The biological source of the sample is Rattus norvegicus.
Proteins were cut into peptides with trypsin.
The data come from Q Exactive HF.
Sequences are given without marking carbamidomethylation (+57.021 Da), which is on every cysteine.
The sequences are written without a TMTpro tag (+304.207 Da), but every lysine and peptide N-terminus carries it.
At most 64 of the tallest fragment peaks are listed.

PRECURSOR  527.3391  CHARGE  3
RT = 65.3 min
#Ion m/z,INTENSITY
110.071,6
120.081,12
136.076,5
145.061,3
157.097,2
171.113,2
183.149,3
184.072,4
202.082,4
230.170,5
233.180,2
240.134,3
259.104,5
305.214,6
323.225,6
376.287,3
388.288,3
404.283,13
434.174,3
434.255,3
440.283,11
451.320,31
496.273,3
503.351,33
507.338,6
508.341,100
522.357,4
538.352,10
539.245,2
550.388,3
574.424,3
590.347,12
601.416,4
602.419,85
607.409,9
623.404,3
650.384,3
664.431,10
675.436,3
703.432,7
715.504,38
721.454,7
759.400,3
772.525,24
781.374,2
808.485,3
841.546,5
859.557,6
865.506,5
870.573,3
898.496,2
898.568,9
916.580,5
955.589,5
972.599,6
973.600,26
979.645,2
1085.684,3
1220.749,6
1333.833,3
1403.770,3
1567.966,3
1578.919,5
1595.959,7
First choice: VVVLGSGGVGK
Confidence in the match: firm, 99%
Formula: C59[13C]14H128N14[15N]4O19; Theoretical neutral mass: 1578.9954 Da; Precursor error: +0.0 ppm; Backbone bonds with an ion: 10 of 10; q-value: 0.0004
Fragment annotation: 145.06 internal GS; 157.10 internal GV; 171.11 internal LG; 184.07 internal GSG-H2O; 202.08 internal GSG; 259.10 internal GSGG; 305.21 tag ion; 376.29 a1; 404.28 b1; 451.32 y1; 503.35 b2; 508.34 y2; 574.42 a3; 602.42 b3; 607.41 y3; 664.43 y4; 715.50 b4; 721.45 y5; 772.53 b5; 808.49 y6; 841.55 b6-H2O; 859.56 b6; 865.51 y7; 898.57 b7-H2O; 916.58 b7; 955.59 b8-H2O; 973.60 b8